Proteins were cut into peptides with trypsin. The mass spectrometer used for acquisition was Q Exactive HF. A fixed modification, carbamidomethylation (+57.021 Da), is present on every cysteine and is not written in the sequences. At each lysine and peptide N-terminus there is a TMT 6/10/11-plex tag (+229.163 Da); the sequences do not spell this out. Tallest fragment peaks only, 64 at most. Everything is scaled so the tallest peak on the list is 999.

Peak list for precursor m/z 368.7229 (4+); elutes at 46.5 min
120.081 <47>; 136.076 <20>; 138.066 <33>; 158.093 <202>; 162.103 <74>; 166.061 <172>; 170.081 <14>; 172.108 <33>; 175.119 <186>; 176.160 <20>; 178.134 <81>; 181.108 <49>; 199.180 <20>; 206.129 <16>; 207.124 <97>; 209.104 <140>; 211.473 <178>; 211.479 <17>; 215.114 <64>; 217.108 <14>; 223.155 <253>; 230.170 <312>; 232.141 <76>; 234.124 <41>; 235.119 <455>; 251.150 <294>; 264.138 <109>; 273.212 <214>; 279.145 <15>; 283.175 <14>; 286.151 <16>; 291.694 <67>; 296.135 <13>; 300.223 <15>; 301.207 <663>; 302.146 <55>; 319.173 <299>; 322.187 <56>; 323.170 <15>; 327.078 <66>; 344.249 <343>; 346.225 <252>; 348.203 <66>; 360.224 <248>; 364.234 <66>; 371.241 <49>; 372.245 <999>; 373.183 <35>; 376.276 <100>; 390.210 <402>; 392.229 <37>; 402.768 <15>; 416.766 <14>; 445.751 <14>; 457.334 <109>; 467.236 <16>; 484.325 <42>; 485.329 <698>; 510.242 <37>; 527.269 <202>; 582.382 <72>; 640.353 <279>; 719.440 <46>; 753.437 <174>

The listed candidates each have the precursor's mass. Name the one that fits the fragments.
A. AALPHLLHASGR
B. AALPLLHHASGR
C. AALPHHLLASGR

Answer: A

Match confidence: 99%
Fragment annotation:
y1-NH3 158.093
y1 175.119
int(HA-CO) 181.108
int(PH-CO) 207.124
int(HA) 209.104
y2-NH3 215.114
int(HL-CO) 223.155
cleaved tag 230.170
y2 232.141
int(PH) 235.119
int(HL) 251.150
y5 2+ 264.138
a1 273.212
int(HAS) 296.135
b1 301.207
y3-NH3 302.146
y3 319.173
int(LHA) 322.187
a2 344.249
int(LPH) 348.203
b5 2+ 360.224
int(HLL) 364.234
b2 372.245
y4-NH3 373.183
y4 390.210
b6 2+ 416.766
y8 2+ 445.751
a3 457.334
b3 485.329
y5-NH3 510.242
y5 527.269
b4 582.382
y6 640.353
b5 719.440
y7 753.437